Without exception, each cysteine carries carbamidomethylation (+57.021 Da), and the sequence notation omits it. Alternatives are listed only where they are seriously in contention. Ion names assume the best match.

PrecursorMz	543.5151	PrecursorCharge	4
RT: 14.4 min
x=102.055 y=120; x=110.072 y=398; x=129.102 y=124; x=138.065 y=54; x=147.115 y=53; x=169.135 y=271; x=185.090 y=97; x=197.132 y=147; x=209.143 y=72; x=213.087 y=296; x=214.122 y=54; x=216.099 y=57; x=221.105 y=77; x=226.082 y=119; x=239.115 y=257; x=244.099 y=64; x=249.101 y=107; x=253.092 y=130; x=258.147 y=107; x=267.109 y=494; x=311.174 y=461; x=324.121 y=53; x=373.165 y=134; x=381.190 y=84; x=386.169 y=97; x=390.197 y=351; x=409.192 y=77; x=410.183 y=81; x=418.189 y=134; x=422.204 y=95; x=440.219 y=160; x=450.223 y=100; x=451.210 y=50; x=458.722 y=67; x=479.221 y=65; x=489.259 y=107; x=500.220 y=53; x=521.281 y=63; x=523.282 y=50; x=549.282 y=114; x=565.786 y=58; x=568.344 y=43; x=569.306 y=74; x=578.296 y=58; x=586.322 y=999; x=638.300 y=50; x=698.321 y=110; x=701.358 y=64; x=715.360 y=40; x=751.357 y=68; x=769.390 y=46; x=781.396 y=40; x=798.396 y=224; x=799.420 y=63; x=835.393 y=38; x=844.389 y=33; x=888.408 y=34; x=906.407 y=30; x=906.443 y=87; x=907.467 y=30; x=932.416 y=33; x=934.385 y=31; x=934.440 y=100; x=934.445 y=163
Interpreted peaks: imm. E at 102.055, imm. H at 110.072, y1-18 at 129.102, y1 at 147.115, internal PD-28 at 185.090, internal PD at 213.087, a2 at 239.115, b2-18 at 249.101, internal DH at 253.092, y2-18 at 258.147, b2 at 267.109, internal PVN at 311.174, y3-17 at 373.165, internal KDH at 381.190, y3 at 390.197, b7^2 at 418.189, internal PVNE at 440.219, b8-18^2 at 458.722, y4 at 489.259, b10^2 at 565.786, y5 at 586.322, b6 at 698.321, y6 at 701.358, y7 at 798.396, a8 at 906.443, b8 at 934.440
Match: HETSKDHVPVNEPDPVNEK
Estimated confidence: confident
Modified residues: none
Elemental formula: C92H143N27O34
Theoretical neutral mass: 2170.0291 Da
Share of listed intensity explained: 66%
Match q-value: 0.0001

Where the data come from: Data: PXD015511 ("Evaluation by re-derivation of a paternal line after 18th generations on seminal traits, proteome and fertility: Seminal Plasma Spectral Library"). The sample originates from Oryctolagus cuniculus. Pooled seminal plasma was resolved by 1D SDS-PAGE into 5 slices, in-gel trypsin digested, and analysed by nano-LC (C18, 30 min gradient) on a TripleTOF 5600 in data-dependent acquisition for a spectral library. Recorded for this sample: strain: paternal line R; material: seminal plasma; extract: 1D SDS-PAGE gel slices, in-gel trypsin digest. Proteolysis: trypsin. The spectra were recorded on TripleTOF 5600.